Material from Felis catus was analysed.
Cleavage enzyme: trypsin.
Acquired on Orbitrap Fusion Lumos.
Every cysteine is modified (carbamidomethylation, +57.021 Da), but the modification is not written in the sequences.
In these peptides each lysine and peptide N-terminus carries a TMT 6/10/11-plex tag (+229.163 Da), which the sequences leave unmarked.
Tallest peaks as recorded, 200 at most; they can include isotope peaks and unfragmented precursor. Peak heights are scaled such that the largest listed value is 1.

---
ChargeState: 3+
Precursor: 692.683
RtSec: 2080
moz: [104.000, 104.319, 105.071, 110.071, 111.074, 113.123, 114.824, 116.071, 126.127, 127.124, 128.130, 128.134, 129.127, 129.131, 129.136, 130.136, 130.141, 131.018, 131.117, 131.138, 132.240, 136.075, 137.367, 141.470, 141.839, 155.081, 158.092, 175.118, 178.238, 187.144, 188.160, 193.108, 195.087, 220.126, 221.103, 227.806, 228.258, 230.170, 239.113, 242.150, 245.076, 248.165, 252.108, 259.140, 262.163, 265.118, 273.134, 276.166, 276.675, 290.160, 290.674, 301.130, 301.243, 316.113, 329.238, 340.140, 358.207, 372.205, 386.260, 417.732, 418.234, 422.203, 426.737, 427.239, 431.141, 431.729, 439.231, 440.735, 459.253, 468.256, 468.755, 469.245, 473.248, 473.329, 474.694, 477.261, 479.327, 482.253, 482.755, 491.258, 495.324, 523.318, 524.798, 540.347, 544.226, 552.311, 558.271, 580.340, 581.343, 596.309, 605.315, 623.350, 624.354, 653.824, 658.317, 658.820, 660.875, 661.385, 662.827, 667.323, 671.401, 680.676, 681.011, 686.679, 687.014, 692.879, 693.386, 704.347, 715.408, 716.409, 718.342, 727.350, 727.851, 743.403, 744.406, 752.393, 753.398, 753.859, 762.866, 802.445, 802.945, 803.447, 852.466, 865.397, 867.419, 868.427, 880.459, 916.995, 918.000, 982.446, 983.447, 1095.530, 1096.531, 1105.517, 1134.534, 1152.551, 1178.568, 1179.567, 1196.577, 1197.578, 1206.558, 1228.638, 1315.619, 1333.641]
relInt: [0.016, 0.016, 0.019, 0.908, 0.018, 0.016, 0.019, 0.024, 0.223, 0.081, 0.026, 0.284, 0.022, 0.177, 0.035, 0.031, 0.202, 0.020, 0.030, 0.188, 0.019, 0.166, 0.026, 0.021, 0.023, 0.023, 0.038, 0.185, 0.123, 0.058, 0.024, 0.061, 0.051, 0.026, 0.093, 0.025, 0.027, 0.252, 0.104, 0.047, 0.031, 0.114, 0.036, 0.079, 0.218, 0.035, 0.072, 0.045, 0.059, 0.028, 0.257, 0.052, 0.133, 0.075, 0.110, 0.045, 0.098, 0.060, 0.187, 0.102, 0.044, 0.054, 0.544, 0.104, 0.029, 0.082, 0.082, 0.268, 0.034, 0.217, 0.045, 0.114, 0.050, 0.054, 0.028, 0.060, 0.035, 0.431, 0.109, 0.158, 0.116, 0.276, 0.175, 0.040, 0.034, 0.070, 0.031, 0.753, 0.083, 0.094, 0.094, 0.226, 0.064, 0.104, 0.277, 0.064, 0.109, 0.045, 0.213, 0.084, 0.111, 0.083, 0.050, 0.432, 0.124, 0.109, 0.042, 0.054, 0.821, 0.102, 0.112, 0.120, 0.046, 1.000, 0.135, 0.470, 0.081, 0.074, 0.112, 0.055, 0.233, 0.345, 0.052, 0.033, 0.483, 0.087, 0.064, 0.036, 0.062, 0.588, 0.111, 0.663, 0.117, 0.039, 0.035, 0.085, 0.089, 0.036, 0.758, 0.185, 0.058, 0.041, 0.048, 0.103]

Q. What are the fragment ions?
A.
immonium H: 110.071
immonium H iso1: 111.074
reporter: 126.127
reporter: 127.124
reporter: 128.130
reporter: 128.134
reporter: 129.127
reporter: 129.131
reporter: 129.136
reporter: 130.136
reporter: 130.141
reporter: 131.138
immonium Y: 136.075
y1-NH3: 158.092
y1: 175.118
int. GH: 195.087
int. HT-H2O: 221.103
intact tag: 230.170
int. HT: 239.113
int. DE: 245.076
int. GHG: 252.108
y2-NH3: 259.140
b3++: 262.163
int. YT: 265.118
int. YH-CO: 273.134
y2: 276.166
b4++: 290.674
int. YH: 301.130
a1: 301.243
int. DEA: 316.113
b1: 329.238
b5++: 372.205
b2: 386.260
y3-NH3: 422.203
int. DDEA: 431.141
b6-H2O++: 431.729
y3: 439.231
b6++: 440.735
b7-H2O++: 482.253
b7-H2O++ iso1: 482.755
b7++: 491.258
a3: 495.324
b3: 523.318
y4: 552.311
b4: 580.340
b4 iso1: 581.343
b9-H2O++: 596.309
b9++: 605.315
y5: 623.350
y5 iso1: 624.354
b10-H2O++: 653.824
y11-H2O++: 658.317
y11-H2O++ iso1: 658.820
b10++: 662.827
y11++: 667.323
precursor-H2O+++: 686.679
precursor-H2O+++ iso1: 687.014
a5: 715.408
a5 iso1: 716.409
b11-H2O++: 718.342
b11++: 727.350
b11++ iso1: 727.851
b5: 743.403
b5 iso1: 744.406
y6: 752.393
y6 iso1: 753.398
b12-H2O++: 753.859
b12++: 762.866
a6: 852.466
y15-H2O++: 865.397
y7: 867.419
y7 iso1: 868.427
b6: 880.459
y8: 982.446
y8 iso1: 983.447
y9: 1095.530
y9 iso1: 1096.531
y10-H2O: 1178.568
y10-H2O iso1: 1179.567
y10: 1196.577
y10 iso1: 1197.578
y11-H2O: 1315.619
y11: 1333.641

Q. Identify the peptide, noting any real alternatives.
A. VGHGYHTLDDEALYTR
Reliability: firm